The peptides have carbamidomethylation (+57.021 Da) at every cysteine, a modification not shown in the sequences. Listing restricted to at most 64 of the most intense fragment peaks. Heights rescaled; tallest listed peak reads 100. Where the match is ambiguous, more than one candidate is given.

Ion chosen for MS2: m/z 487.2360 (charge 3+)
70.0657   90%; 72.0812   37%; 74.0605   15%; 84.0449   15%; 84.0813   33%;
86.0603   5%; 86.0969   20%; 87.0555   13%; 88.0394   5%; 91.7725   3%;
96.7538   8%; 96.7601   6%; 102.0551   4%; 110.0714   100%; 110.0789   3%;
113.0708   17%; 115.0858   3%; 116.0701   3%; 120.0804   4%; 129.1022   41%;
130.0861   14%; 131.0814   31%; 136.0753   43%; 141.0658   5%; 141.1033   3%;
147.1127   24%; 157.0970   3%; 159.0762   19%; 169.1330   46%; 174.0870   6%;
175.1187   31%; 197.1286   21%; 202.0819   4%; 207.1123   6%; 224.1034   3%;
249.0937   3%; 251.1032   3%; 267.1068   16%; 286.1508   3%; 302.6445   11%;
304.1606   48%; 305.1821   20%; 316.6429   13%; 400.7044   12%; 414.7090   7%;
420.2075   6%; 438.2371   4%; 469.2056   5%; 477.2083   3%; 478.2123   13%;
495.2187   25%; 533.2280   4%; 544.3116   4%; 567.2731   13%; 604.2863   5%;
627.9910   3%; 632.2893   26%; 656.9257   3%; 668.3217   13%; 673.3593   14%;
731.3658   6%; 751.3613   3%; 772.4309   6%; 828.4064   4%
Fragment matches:
y1: 175.1187
y2: 304.1606
y4: 533.2280
y6: 731.3658
b2: 267.1068
b4: 495.2187
b5: 632.2893
b5++: 316.6429
b7: 828.4064
b7++: 414.7090
y2-H2O: 286.1508
b2-H2O: 249.0937
b4-H2O: 477.2083
a5: 604.2863
int(PV-CO): 169.1330
int(PV): 197.1286
imm. P: 70.0657
imm. V: 72.0812
imm. E-H2O: 84.0449
imm. L/I: 86.0969
imm. N: 87.0555
imm. D: 88.0394
imm. E: 102.0551
imm. H: 110.0714
Peptide matches:
#1 HELDHPVVNDER (0.99)
PTMs: none
Monoisotopic mass: 1458.6852 Da
Bonds covered: 8 of 11
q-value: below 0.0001
Probably mixed in: GTM(+15.99)TFDGTK, 2+, precursor 487.22. Ions: y1 147.1127, b2 159.0762, y3 305.1821, y4 420.2075, y5 567.2731, y6 668.3217

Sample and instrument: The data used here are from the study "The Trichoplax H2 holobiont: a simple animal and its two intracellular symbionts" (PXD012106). The sample was prepared from Trichoplax sp. H2. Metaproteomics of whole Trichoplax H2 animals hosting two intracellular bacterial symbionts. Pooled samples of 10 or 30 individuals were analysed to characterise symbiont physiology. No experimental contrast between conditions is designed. Recorded for this sample: material: whole animals. Peptides were produced with trypsin as the protease. Acquisition: HCD on Q Exactive.